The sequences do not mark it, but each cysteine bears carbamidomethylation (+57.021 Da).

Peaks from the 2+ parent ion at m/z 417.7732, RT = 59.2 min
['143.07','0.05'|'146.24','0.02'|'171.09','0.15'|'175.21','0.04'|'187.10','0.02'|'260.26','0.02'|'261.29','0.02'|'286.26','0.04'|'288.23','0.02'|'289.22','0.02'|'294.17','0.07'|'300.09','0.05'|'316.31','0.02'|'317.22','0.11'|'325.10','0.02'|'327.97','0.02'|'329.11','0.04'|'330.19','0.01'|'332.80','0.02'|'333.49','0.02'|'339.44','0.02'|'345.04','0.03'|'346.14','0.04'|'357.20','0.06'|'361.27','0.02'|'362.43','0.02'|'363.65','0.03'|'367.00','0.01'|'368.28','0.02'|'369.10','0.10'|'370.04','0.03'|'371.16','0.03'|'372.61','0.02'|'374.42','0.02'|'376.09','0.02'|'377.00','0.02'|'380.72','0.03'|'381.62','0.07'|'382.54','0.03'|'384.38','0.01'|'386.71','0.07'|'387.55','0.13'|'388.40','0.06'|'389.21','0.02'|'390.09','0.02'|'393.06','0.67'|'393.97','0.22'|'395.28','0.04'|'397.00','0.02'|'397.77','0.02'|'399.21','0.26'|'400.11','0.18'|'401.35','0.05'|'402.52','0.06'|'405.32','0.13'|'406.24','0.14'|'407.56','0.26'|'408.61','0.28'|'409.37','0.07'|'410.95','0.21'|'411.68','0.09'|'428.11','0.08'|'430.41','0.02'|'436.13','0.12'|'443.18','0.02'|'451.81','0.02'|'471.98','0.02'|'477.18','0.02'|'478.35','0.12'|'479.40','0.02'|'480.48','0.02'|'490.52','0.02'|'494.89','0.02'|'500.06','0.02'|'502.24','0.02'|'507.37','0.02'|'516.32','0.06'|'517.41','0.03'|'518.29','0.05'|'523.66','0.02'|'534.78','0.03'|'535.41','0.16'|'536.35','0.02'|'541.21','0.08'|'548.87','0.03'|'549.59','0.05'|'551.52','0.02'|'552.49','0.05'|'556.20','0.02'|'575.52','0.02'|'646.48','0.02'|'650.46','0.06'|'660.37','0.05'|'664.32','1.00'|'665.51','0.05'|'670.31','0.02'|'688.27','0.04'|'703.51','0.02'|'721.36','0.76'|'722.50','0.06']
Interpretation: IGEVLGIK(+6.02)
Match probability: 0.95
Molecular formula: C32[13C]6H69N9O11
Precursor mass error: +0.1 ppm
Share of listed intensity explained: 39%
Backbone bonds with an ion: 4 of 7
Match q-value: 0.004
Protein's organism: Saccharomyces cerevisiae
Observed mass: 833.532 Da
Order taken from the database: L5-K8
Ion assignments: [(143.07, "a2"), (171.09, "b2"), (300.09, "b3"), (399.21, "b4"), (408.61, "prec-H2O^2+"), (436.13, "y4"), (518.29, "y5-NH3"), (535.41, "y5"), (536.35, "y5 iso1"), (664.32, "y6"), (665.51, "y6 iso1"), (721.36, "y7"), (722.50, "y7 iso1")]

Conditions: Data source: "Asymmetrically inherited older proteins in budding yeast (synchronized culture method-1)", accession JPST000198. The analysed material came from Saccharomyces cerevisiae. Sample conditions: material: daughter cells; treatment: alpha-factor synchronization; time: one cell cycle after G1 release; fraction: fraction 12. The sample was digested using trypsin. Acquisition instrument: LTQ Orbitrap. Fragment masses are of low resolution, good to about 0.5 m/z.